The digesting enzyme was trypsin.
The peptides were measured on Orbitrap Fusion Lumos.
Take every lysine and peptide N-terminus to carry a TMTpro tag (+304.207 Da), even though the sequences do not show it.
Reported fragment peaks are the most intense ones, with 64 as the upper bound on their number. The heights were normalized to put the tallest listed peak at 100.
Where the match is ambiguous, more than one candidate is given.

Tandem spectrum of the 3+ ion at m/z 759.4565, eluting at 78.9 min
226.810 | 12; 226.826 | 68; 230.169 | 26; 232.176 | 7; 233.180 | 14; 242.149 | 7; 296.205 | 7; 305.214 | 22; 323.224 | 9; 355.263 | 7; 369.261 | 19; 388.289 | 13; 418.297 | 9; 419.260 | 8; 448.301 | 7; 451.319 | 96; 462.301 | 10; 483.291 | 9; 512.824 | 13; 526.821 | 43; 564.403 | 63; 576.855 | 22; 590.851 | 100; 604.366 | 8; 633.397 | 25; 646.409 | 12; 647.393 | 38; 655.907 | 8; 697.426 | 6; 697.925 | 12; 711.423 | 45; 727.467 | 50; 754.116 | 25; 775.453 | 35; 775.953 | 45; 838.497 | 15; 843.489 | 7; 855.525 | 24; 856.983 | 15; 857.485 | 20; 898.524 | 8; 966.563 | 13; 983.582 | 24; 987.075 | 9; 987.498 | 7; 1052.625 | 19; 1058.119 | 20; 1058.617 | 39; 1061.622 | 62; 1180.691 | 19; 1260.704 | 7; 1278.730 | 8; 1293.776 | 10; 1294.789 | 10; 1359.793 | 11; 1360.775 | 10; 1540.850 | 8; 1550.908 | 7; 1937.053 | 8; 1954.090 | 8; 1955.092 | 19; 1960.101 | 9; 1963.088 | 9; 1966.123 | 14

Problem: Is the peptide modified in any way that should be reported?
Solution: No modification to report.

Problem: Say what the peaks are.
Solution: 451.319 y1, 564.403 y2, 727.467 y3, 855.525 y4, 983.582 y5, 369.261 b1 2+, 462.301 b2 2+, 526.821 b3 2+, 1180.691 b4, 590.851 b4 2+, 1293.776 b5, 647.393 b5 2+, 711.423 b6 2+, 775.453 b7 2+, 856.983 b8 2+, 838.497 y4-NH3, 966.563 y5-NH3, 242.149 int. QI, 305.214 tag ion, 775.953 b7 2+ isotope, 857.485 b8 2+ isotope, 1294.789 b5 isotope

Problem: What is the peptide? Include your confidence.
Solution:
1. KWEQIQQYLK - 99%

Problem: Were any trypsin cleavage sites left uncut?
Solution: The chain stayed uncut after K1, which makes 1.

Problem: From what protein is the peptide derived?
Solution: Uncharacterized protein (Bd2223, Q6ML03), residues 350 to 359.

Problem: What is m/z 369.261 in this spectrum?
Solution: m/z 369.261 corresponds to b1 2+, i.e. the first residue (K), charge 2+.

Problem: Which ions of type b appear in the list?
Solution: b1, b2, b3, b4, b5, b6, b7 and b8.